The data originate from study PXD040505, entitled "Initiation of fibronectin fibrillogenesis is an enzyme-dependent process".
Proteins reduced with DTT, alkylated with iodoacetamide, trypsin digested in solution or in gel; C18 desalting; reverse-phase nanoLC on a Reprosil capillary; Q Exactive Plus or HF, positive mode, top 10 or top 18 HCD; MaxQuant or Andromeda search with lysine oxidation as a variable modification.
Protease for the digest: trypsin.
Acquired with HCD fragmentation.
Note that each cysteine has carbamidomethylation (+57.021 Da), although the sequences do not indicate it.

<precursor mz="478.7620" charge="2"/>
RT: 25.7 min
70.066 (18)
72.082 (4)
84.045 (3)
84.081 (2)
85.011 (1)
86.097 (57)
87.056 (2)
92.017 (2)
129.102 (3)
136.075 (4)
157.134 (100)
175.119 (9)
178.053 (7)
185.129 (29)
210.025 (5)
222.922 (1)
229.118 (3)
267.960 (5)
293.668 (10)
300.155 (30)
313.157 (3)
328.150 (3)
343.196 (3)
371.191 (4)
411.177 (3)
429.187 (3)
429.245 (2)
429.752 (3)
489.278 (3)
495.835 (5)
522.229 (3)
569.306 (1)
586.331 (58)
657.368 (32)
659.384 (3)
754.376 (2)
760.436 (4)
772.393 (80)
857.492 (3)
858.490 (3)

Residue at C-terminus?
Arginine, symbol R.

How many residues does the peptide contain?
Residue count: 9.

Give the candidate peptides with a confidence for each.
1. AIDAPSNLR (99%)

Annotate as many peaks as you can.
157.134  a2
772.393  y7
586.331  y5
86.097  immonium L/I
657.368  y6
300.155  b3
185.129  b2
70.066  immonium P
293.668  y5²⁺
175.119  y1
371.191  b4
343.196  a4
489.278  y4
229.118  int ID
87.056  immonium N
569.306  y5-NH3

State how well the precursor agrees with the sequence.
m/z (calc) = 478.7616; error = +0.8 ppm.

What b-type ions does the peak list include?
b2, b3 and b4.